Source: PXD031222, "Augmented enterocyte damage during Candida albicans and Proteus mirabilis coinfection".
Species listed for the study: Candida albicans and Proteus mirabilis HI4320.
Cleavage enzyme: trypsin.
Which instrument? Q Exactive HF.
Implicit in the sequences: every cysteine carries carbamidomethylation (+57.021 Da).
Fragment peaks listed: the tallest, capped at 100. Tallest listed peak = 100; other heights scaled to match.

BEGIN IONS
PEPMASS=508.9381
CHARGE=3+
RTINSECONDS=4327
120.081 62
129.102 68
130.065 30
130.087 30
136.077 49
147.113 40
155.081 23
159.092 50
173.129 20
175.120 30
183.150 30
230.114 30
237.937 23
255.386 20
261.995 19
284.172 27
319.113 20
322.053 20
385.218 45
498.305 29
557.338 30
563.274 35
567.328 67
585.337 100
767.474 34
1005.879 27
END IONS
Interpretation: LRDLSPLWEMHK [highly likely, 90%]
Modifications: none; Calculated monoisotopic mass: 1523.7919 Da; Matched intensity: 51%; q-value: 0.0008; Protein: Cysteine desulfurase IscS (iscS, B4EZU8); Position in protein: 380-391; Observed mass: 1523.792 Da; Stretches of unproven order: L1-D3, P6-M10
Peak annotations: 147.11: y1, 284.17: y2, 385.22: b3, 498.31: b4, 585.34: b5, 129.10: y1-H2O, 130.09: y1-NH3, 567.33: b5-H2O, 557.34: a5, 159.09: W immonium